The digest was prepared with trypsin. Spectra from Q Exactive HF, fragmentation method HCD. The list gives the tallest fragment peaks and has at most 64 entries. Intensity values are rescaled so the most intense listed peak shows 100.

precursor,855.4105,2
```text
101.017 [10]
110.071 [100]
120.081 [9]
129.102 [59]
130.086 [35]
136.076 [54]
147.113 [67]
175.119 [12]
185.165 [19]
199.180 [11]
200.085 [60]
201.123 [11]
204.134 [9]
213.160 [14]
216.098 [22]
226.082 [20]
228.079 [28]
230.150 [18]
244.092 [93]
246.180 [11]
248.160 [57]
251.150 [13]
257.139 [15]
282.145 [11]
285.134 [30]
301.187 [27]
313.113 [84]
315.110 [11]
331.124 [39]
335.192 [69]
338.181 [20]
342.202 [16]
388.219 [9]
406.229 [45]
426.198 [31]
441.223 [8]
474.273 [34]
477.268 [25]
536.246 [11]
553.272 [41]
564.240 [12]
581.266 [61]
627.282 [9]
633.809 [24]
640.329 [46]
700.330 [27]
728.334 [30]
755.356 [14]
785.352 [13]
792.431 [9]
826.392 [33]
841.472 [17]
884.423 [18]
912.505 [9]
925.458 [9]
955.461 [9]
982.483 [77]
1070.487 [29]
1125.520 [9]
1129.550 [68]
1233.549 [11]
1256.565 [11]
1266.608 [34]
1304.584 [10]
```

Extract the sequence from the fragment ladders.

Neutral precursor mass: 1708.806 Da, from m/z 855.4105 at charge 2+.

y ladder as read from the C-terminus, with water plus a proton (19.018) as the base:
y1 147.113: +128.095 = K
y2 248.160: +101.047 = T
y3 335.192: +87.032 = S
y4 406.229: +71.037 = A
y5 477.268: +71.039 = A
y6 640.329: +163.061 = Y
y7 755.356: +115.027 = D
y8 826.392: +71.036 = A
y9 925.458: +99.066 = V
y10 982.483: +57.025 = G
y11 1129.550: +147.067 = F
y12 1266.608: +137.058 = H
What remains between the final y ion and the whole peptide (MH+)? 443.21 = a stretch that the mass alone does not identify

In the b series, reading runs from the N-terminus and begins at a proton (1.007):
b2 244.092: +243.085 = a gap that could be D + Q, or E + N, or G + W
b3 331.124: +87.032 = S
b5 581.266: +250.142 = a gap that could be H + L/I
b6 728.334: +147.068 = F
b7 785.352: +57.018 = G
b8 884.423: +99.071 = V
b9 955.461: +71.038 = A
b10 1070.487: +115.026 = D
b11 1233.549: +163.062 = Y
b12 1304.584: +71.035 = A

The complement of y 1266.608 lies 113.09 from b 331.124: L/I

Reading, N- to C-terminus: <gap 243.085>SLHFGVADYAASTK (unresolved stretches are given as masses). I and L are not distinguished.

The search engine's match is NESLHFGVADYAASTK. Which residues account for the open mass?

243.085: NE, 243.086 by calculation
Whole peptide: calculated 1708.806 Da, measured 1708.806.

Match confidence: very high, 99%
Assignments: 110.071: H immonium; 120.081: F immonium; 129.102: y(1)-H2O; 130.086: y(1)-NH3; 136.076: Y immonium; 147.113: y(1); 201.123: internal SL; 216.098: a(2); 226.082: b(2)-H2O; 230.150: y(2)-H2O; 244.092: b(2); 248.160: y(2); 251.150: internal LH; 257.139: internal HF-CO; 285.134: internal HF; 313.113: b(3)-H2O; 331.124: b(3); 335.192: y(3); 338.181: internal SLH; 388.219: y(4)-H2O; 406.229: y(4); 426.198: b(4)-H2O; 441.223: internal HFGV; 477.268: y(5); 553.272: a(5); 564.240: b(5)-NH3; 581.266: b(5); 633.809: y(12)^2; 640.329: y(6); 728.334: b(6); 755.356: y(7); 785.352: b(7); 826.392: y(8); 884.423: b(8); 925.458: y(9); 955.461: b(9); 982.483: y(10); 1070.487: b(10); 1129.550: y(11); 1233.549: b(11); 1266.608: y(12); 1304.584: b(12)